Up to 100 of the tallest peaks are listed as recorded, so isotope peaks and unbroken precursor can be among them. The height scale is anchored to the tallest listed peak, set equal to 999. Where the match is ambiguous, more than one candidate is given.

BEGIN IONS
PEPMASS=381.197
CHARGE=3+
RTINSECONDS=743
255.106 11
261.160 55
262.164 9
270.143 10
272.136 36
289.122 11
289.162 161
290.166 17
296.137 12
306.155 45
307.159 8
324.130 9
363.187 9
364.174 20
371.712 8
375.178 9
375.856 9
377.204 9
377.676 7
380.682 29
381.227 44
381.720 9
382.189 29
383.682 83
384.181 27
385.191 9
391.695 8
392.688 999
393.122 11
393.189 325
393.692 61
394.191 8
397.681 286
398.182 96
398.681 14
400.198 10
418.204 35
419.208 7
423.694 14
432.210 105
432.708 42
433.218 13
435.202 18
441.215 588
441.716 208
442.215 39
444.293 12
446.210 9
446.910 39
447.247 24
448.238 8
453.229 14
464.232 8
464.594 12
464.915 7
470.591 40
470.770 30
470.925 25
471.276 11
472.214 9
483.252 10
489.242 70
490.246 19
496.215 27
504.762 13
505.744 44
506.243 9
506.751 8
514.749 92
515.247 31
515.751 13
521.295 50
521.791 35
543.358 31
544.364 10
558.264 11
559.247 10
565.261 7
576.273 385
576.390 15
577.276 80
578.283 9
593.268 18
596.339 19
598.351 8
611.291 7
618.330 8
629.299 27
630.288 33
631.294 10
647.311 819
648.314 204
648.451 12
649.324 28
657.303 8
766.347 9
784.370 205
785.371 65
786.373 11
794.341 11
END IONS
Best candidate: LFPHASAENR (confident)
Chemical formula: C50H76N16O15
Intensity explained: 80%
Bond coverage: 8 of 9
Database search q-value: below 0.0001
Protein: Restriction/modification enzyme (MXAN_1808, Q1DBB9)
Location: 1361-1370
Neutral mass: 1140.569 Da
Fragment matches: 261.160 b(2); 262.164 b(2)+i; 272.136 y(2)-NH3; 289.162 y(2); 290.166 y(2)+i; 296.137 internal HAS; 306.155 internal PHA; 307.159 internal PHA+i; 382.189 internal FPH; 383.682 y(7)-H2O²⁺; 384.181 y(7)-H2O²⁺+i; 392.688 y(7)²⁺; 393.189 internal PHAS; 394.191 internal PHAS+i; 400.198 y(3)-H2O; 418.204 y(3); 419.208 y(3)+i; 432.210 y(8)-H2O²⁺; 432.708 y(8)-H2O²⁺+i; 441.215 y(8)²⁺; 441.716 y(8)²⁺+i; 442.215 y(8)²⁺+2i; 472.214 y(4)-NH3; 489.242 y(4); 490.246 y(4)+i; 505.744 y(9)-H2O²⁺; 506.243 y(9)-H2O²⁺+i; 514.749 y(9)²⁺; 515.247 y(9)²⁺+i; 515.751 y(9)²⁺+2i; 558.264 y(5)-H2O; 559.247 y(5)-NH3; 576.273 y(5); 577.276 y(5)+i; 578.283 y(5)+2i; 593.268 internal PHASAE; 629.299 y(6)-H2O; 630.288 y(6)-NH3; 631.294 y(6)-NH3+i; 647.311 y(6); 648.314 y(6)+i; 784.370 y(7); 785.371 y(7)+i; 786.373 y(7)+2i

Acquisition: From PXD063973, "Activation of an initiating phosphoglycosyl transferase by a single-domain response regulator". Source organism: Myxococcus xanthus DK 1622. Sample conditions: strain: DK1622 background; material: cells. Proteins were cut into peptides with trypsin. Instrument used: Orbitrap Exploris 480. Fragmentation used: HCD.